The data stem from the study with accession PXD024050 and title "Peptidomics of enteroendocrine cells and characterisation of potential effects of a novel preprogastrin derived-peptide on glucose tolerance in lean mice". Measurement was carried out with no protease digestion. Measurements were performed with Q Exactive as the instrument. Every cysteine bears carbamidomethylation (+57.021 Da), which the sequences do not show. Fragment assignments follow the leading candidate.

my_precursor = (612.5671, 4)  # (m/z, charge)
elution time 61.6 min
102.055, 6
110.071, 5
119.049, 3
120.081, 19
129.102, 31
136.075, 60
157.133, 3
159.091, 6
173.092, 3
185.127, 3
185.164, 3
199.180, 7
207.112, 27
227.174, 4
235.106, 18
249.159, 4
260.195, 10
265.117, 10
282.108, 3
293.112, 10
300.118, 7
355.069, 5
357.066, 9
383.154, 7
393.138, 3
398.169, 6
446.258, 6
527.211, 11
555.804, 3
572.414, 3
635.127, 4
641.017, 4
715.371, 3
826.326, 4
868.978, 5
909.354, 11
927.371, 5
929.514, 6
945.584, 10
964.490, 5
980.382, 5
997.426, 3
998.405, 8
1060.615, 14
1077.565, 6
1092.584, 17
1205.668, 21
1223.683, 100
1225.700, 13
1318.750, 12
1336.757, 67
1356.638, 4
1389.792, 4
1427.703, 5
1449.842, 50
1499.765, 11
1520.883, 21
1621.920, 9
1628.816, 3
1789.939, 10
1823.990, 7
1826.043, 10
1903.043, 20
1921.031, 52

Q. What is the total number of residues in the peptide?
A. The peptide is 21 residues long.

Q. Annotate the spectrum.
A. 260.195 -> y2 | 572.414 -> y5 | 945.584 -> y8 | 1060.615 -> y9 | 1223.683 -> y10 | 1336.757 -> y11 | 446.258 -> y11+++ | 1449.842 -> y12 | 1520.883 -> y13 | 1621.920 -> y14 | 868.978 -> y15++ | 1823.990 -> y16 | 1921.031 -> y17 | 641.017 -> y17+++ | 235.106 -> b2 | 398.169 -> b3 | 527.211 -> b4 | 826.326 -> b7 | 927.371 -> b8 | 998.405 -> b9 | 1205.668 -> y10-H2O | 1318.750 -> y11-H2O | 1903.043 -> y17-H2O | 909.354 -> b8-H2O | 980.382 -> b9-H2O | 207.112 -> a2 | 157.133 -> internal AL-CO | 173.092 -> internal TA | 185.127 -> internal AL | 199.180 -> internal LL-CO | 227.174 -> internal LL | 265.117 -> internal YE-CO | 282.108 -> internal PSD-H2O | 293.112 -> internal YE | 300.118 -> internal PSD | 393.138 -> internal YDN | 102.055 -> Imm-E | 136.075 -> Imm-Y

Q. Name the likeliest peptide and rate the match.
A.
* YAYEPSDTALLYDNMKKALKL (near certain, 99%)

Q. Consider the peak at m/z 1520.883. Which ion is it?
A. m/z 1520.883 is labelled y13, which refers to the last 13 residues (ALLYDNMKKALKL), charge 1+.

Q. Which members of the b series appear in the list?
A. b2, b3, b4, b7, b8 and b9.